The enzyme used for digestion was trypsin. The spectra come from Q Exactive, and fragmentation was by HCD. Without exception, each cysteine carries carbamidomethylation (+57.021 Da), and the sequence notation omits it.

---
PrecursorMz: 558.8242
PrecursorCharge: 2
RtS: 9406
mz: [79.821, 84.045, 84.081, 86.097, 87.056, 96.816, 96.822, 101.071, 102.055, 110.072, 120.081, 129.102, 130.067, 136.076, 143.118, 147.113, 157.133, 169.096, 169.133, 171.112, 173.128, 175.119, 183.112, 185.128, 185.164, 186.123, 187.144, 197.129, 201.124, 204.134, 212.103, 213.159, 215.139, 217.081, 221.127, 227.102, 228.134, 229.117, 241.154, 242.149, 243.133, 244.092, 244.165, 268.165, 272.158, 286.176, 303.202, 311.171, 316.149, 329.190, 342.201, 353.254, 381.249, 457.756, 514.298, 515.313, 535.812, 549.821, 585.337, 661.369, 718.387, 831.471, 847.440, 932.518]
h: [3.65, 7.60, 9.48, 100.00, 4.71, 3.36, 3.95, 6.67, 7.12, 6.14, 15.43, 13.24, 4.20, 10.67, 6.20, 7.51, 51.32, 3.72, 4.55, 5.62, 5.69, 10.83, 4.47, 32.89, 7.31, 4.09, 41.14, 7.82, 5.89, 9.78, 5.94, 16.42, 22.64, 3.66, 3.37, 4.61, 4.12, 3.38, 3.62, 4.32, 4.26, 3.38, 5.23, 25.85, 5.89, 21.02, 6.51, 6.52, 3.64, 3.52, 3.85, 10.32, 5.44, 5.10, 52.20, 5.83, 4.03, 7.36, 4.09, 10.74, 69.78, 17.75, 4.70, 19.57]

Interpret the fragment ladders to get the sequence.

Precursor m/z 558.8242 at 2+ works out to 1115.634 Da neutral mass.

Stepping through the y ions from the C-terminus, beginning from water plus a proton (19.018):
y1 147.113: +128.095 = K
y2 204.134: +57.021 = G
y3 303.202: +99.068 = V
y5 514.298: +211.096 = a gap, perhaps N + P
y6 661.369: +147.071 = F
y7 718.387: +57.018 = G
y8 831.471: +113.084 = L/I
y9 932.518: +101.047 = T
From: last y ion; to: whole peptide (MH+); difference: 184.12 = a gap, perhaps A + L/I

b-ion ladder, read starting at the N-terminus, from a single proton (1.007):
b2 185.128: +184.121 = a gap, perhaps A + L/I
b3 286.176: +101.048 = T

From these steps alone: [184.121]TLGF[211.096]VGK. L stands for leucine or isoleucine, which have the same mass.

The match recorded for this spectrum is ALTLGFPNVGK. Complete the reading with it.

Gap 184.121 -> AL (184.121)
Gap 211.096 -> PN (211.096)
Total: 1115.634 Da calculated, 1115.634 Da from the precursor.

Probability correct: 0.99
Explained peaks: imm L/I at 86.097, y7 at 718.387, y5 at 514.298, a2 at 157.133, LT-CO internal at 187.144, b2 at 185.128, b3-H2O at 268.165, LT internal at 215.139, b3 at 286.176, y9 at 932.518, y8 at 831.471, imm F at 120.081, y1-H2O at 129.102, y6 at 661.369, y2 at 204.134, imm K-NH3 at 84.081, LT-H2O internal at 197.129, y1 at 147.113, p-H2O^2+ at 549.821, PNV internal at 311.171, y3 at 303.202, LG-CO internal at 143.118, PN internal at 212.103, TLG internal at 272.158, LG internal at 171.112, b4-H2O at 381.249, y9-H2O^2+ at 457.756, imm N at 87.056, y2-H2O at 186.123, b6-H2O at 585.337